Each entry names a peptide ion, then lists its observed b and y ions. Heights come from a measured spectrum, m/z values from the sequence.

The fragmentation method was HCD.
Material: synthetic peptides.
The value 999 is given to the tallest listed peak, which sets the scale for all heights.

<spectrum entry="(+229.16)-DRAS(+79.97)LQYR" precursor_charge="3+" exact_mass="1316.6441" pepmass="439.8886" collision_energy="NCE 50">
<productMz>175.119 251.153 286.671 338.182 345.197 466.241 572.335 579.325</productMz>
<y>999 659 120 320 460 310 40 140</y>
<annotation>"y1+" "b2++" "b3++" "y2+" "b1+" "y3+" "b3+" "y4+"</annotation>
</spectrum>

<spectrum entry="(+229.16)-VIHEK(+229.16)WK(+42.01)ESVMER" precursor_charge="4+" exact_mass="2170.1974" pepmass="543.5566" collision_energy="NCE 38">
<productMz>175.119 290.194 304.162 329.239 354.716 355.899 417.925 435.202 442.323 460.729 474.627 517.641 533.345 534.270 546.652 577.301 579.382 621.302 626.384 708.424 711.437 732.398 750.345 775.958 796.919 865.448 920.451 1106.530</productMz>
<y>519 579 80 380 400 500 140 370 999 30 420 250 709 210 210 60 250 679 250 90 100 200 699 50 250 40 250 120</y>
<annotation>"y1+" "b3++" "y2+" "b1+" "b4++" "b5+++" "b6+++" "y3+" "b2+" "y7++" "b7+++" "b8+++" "b5++" "y4+" "b9+++" "y11+++" "b3+" "y5+" "b6++" "b4+" "b7++" "y9++" "y6+" "b8++" "y10++" "y11++" "y7+" "y8+"</annotation>
</spectrum>

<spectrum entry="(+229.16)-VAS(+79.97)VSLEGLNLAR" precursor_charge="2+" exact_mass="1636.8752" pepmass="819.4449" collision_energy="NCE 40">
<productMz>175.119 246.156 329.239 359.240 400.276 473.283 486.777 586.367 643.389 753.375 772.431 885.515 972.547 995.501 1052.523 1071.616</productMz>
<y>719 120 999 90 430 60 20 130 629 40 120 90 340 20 30 170</y>
<annotation>"y1+" "y2+" "b1+" "y3+" "b2+" "y4+" "y9++" "y5+" "y6+" "b5+" "y7+" "y8+" "y9+" "b7+" "b8+" "y10+"</annotation>
</spectrum>

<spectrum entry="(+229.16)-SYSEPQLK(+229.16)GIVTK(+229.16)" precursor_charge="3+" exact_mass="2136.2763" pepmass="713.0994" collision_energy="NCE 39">
<productMz>317.202 376.276 477.323 480.266 552.381 567.298 576.392 608.923 672.953 689.476 696.340 721.479 724.911 746.497 781.453 786.000 793.393 829.516 830.987 881.511 911.048 921.452 1034.536 1103.755 1216.839 1441.951</productMz>
<y>450 450 549 280 230 330 460 220 40 120 939 999 370 649 250 60 50 120 170 60 90 230 80 70 20 20</y>
<annotation>"b1+" "y1+" "y2+" "b2+" "y6++" "b3+" "y3+" "y7++" "y8++" "y4+" "b4+" "y9++" "b9++" "y5+" "b10++" "y10++" "b5+" "y11++" "b11++" "b12++" "y12++" "b6+" "b7+" "y6+" "y7+" "y9+"</annotation>
</spectrum>

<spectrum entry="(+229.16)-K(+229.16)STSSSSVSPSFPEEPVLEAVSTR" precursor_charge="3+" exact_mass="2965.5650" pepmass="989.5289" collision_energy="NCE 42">
<productMz>175.119 276.167 294.218 337.734 363.199 388.258 431.774 462.267 475.290 518.806 533.304 562.322 587.428 611.856 655.372 662.347 674.460 747.414 775.431 862.540 874.499 949.572 971.552 1036.604 1100.595 1123.636 1222.704 1229.637 1309.736 1326.690 1473.758 1560.790 1657.843</productMz>
<y>220 50 30 20 100 60 90 80 210 509 370 999 210 330 410 140 40 50 170 40 70 60 719 100 150 250 100 90 120 440 20 30 60</y>
<annotation>"y1+" "y2+" "b1++" "b2++" "y3+" "b3++" "b4++" "y4+" "b5++" "b6++" "y5+" "b7++" "b1+" "b8++" "b9++" "y6+" "b2+" "b11++" "y7+" "b4+" "y8+" "b5+" "y9+" "b6+" "y10+" "b7+" "b8+" "y11+" "b9+" "y12+" "y13+" "y14+" "y15+"</annotation>
</spectrum>

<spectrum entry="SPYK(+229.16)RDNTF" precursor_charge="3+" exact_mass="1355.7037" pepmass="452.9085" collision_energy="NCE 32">
<productMz>166.086 185.092 267.134 353.210 431.261 488.774 505.285 545.796 586.817 596.320 635.343 652.305</productMz>
<y>420 90 80 30 60 270 210 649 999 280 519 70</y>
<annotation>"y1+" "b2+" "y2+" "b4++" "b5++" "b6++" "y6++" "b7++" "y7++" "b8++" "y8++" "y5+"</annotation>
</spectrum>

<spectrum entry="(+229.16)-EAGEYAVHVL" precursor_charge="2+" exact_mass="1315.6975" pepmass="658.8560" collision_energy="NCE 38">
<productMz>231.170 359.213 368.229 430.250 467.298 487.271 543.775 593.309 616.314 779.377 850.414 949.483</productMz>
<y>40 70 140 40 10 40 170 30 380 460 999 829</y>
<annotation>"y2+" "b1+" "y3+" "b2+" "y4+" "b3+" "b8++" "b9++" "b4+" "b5+" "b6+" "b7+"</annotation>
</spectrum>